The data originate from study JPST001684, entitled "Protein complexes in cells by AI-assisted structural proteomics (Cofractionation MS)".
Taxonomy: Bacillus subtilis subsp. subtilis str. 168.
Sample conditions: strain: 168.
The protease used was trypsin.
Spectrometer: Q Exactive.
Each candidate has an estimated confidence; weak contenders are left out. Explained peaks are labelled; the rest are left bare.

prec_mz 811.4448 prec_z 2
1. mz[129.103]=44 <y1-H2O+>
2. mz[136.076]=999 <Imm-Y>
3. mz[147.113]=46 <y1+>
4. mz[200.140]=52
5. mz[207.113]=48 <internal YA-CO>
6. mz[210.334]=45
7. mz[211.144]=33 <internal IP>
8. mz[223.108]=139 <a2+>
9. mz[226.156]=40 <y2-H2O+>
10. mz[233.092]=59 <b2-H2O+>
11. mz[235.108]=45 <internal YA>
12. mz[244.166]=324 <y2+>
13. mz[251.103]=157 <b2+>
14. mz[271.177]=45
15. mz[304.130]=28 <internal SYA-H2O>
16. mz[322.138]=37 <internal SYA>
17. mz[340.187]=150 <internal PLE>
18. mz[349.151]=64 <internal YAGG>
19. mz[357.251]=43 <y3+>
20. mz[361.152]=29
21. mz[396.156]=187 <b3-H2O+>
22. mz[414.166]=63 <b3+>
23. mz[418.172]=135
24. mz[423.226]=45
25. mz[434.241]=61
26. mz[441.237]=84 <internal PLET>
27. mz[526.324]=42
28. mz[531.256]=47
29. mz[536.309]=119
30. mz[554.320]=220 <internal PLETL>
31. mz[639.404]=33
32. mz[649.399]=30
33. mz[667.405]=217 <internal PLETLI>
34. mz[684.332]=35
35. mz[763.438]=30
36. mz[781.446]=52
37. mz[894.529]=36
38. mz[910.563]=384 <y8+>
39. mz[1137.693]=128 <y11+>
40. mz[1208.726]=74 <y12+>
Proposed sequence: YSYAGGIPLETLIPK [almost certain, 99%]
Modifications: none
Formula: C77H120N16O22
Theoretical neutral mass: 1620.8763 Da
Error: -0.8 ppm
Bond coverage: 7 of 14
Organism: Bacillus subtilis
Observed mass: 1620.875 Da
Order not shown by the fragments: Y1-S2, G5-I7, P8-L12